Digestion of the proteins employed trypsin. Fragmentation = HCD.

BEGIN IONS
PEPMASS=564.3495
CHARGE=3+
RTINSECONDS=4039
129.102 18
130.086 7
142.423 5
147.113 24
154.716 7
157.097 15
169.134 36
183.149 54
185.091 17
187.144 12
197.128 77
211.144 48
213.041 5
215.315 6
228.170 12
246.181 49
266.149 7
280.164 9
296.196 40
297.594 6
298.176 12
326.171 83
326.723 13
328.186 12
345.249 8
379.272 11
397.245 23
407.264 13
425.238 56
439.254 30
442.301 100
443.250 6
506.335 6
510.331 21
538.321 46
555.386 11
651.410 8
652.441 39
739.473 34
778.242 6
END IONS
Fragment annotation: 147.113 is y1 +K, 246.181 is y2 +V, 345.249 is y3 +V, 442.301 is y4 +P, 555.386 is y5 +L, 652.441 is y6 +P, 326.723 is y6 2+, 739.473 is y7 +S, 211.144 is b2 +LP, 439.254 is b4 +LD, 538.321 is b5 +V, 651.410 is b6 +I, 129.102 is y1-H2O, 130.086 is y1-NH3, 228.170 is y2-H2O, 183.149 is a2, 510.331 is a5, 157.097 is SP-CO internal, 169.134 is PV-CO internal, 185.091 is SP internal, 197.128 is PV internal, 280.164 is LSP-H2O internal, 296.196 is PVV internal, 298.176 is LSP internal, 326.171 is PLD internal, 328.186 is LDV internal, 407.264 is PLPV internal, 425.238 is PLDV internal, 506.335 is PLPVV internal
Best hit: LPLDVISTLSPLPVVK, 0.50; LPLDVISTISPLPVVK, 0.50
Mass alone cannot separate the I and L versions.
Precursor neutral mass: 1690.027 Da